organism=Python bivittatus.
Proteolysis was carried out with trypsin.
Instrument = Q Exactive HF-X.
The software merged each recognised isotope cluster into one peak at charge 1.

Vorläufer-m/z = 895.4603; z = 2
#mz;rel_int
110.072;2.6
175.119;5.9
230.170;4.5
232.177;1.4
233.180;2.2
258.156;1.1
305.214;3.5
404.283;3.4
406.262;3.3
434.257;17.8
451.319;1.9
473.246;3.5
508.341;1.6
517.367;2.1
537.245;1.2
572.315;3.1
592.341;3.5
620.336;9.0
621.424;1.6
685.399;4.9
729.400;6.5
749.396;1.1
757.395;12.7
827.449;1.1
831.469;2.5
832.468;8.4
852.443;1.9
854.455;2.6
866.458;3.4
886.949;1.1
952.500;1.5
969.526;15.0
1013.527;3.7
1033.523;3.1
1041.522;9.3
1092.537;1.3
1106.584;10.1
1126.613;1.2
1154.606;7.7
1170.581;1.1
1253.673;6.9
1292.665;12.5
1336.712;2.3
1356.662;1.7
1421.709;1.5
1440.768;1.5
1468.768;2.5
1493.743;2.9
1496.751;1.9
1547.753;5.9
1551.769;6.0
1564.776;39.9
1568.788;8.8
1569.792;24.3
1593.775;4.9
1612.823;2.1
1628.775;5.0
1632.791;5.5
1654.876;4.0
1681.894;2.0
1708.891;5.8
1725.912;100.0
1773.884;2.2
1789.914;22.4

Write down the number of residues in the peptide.
11 residues.

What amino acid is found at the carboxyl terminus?
The residue is arginine (R).

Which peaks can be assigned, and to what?
y1 +R 175.12
y4 +TNM[Oxidation] 537.25
y6 +LV 749.40
y8 +HF 1033.52
y9 +H 1170.58
y10 +W 1356.66
b1 +[TMTpro]-E 434.26
b2 +W 620.34
b3 +H 757.40
b5 +HF 1041.52
b6 +L 1154.61
b7 +V 1253.67
b9 +TN 1468.77
y2-CH4SO 258.16
y4-CH4SO 473.25
y5-CH4SO 572.32
y6-CH4SO 685.40
y7-CH4SO 832.47
y8-CH4SO 969.53
y9-CH4SO 1106.58
y10-CH4SO 1292.67
b8-H2O 1336.71
a1 406.26
a2 592.34
a3 729.40
a5 1013.53
a6 1126.61
a9 1440.77
precursor-NH3^2 886.95
precursor 1789.91
H immonium 110.07
tag ion 305.21

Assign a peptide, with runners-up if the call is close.
- [TMTpro]-EWHHFLVTNM[Oxidation]R (high)